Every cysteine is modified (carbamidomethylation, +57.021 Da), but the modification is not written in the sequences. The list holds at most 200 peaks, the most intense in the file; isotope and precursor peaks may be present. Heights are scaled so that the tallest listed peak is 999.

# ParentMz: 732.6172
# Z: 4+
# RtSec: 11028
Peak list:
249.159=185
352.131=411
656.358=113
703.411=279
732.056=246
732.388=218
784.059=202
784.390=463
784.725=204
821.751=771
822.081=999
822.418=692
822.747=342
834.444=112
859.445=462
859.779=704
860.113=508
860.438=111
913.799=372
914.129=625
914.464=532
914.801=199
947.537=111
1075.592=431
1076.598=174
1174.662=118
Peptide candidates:
1. GMYLLEEDTREAAHHVQLMGSGTILR 90%
Modifications: none; Precursor mass error: -1.1 ppm; Share of listed intensity explained: 92%; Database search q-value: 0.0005; Source protein: Pyruvate dehydrogenase E1 component (aceE, Q88QZ5); Organism: Pseudomonas putida; Neutral mass: 2926.440 Da
Ion assignments:
352.131,b3+
656.358,y12++
703.411,y7+
784.059,y21+++
784.390,y21+++ M+1
784.725,y21+++ M+2
821.751,y22+++
822.081,y22+++ M+1
822.418,y22+++ M+2
822.747,y22+++ M+3
834.444,y8+
859.445,y23+++
859.779,y23+++ M+1
860.113,y23+++ M+2
913.799,y24+++
914.129,y24+++ M+1
914.464,y24+++ M+2
914.801,y24+++ M+3
947.537,y9+
1075.592,y10+
1076.598,y10+ M+1
1174.662,y11+

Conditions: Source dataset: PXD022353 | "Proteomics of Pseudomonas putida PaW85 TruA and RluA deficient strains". This sample is of Pseudomonas putida KT2440 origin. Sample conditions: strain: PaW85 (KT2440 isogenic); material: whole cells; genotype: wild type; medium: M9 glucose + casamino acids; time: mid-log phase. Enzyme used for proteolysis: trypsin. Recorded on LTQ Orbitrap XL.